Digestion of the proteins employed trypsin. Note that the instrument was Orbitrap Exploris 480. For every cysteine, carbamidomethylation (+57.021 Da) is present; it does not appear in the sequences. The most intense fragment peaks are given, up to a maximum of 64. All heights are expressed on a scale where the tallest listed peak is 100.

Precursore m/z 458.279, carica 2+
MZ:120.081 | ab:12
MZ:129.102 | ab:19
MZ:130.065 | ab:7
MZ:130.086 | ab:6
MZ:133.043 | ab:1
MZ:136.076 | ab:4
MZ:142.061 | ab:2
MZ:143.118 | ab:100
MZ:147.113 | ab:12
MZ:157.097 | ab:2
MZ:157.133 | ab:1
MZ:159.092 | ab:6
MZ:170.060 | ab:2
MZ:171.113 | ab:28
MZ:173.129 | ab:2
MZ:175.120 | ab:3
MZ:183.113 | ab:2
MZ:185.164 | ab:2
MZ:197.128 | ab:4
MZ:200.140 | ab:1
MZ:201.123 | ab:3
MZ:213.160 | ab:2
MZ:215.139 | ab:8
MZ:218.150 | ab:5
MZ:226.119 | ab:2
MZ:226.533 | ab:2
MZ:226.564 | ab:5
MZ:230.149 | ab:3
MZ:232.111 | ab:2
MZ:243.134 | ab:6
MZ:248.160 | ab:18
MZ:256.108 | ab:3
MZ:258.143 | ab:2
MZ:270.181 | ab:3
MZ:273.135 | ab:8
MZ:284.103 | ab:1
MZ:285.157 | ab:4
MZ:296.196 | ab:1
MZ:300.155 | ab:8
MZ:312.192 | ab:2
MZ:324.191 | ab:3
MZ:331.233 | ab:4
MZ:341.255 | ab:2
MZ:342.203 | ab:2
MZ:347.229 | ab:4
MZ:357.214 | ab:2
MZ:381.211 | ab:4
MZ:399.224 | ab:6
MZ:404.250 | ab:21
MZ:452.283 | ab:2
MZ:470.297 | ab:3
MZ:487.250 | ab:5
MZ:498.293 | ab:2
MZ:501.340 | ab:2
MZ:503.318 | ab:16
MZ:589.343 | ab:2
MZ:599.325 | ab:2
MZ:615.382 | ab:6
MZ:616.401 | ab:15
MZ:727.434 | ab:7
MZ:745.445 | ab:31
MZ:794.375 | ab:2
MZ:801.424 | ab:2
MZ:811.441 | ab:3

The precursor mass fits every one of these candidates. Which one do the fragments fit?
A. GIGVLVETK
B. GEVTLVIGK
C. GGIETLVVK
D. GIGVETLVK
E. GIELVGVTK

E
Ion types: b and y; matched: 4 for A, 1 for B, 1 for C, 3 for D and 9 for E.

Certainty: near certain, 99%
Fragment ions: {"143.118": "a2", "745.445": "y7", "171.113": "b2", "404.250": "y4", "129.102": "y1-H2O", "248.160": "y2", "503.318": "y5", "616.401": "y6", "147.113": "y1", "215.139": "internal IE-CO", "300.155": "b3", "727.434": "y7-H2O", "399.224": "internal ELVG", "130.086": "y1-NH3", "243.134": "internal IE", "347.229": "y3", "230.149": "y2-H2O", "201.123": "internal VT", "324.191": "internal ELV-H2O", "270.181": "internal LVG", "258.143": "internal GVT", "157.097": "internal VG", "185.164": "internal LV-CO", "213.160": "internal LV", "357.214": "internal VGVT", "173.129": "internal VT-CO", "342.203": "internal ELV", "183.113": "internal VT-H2O"}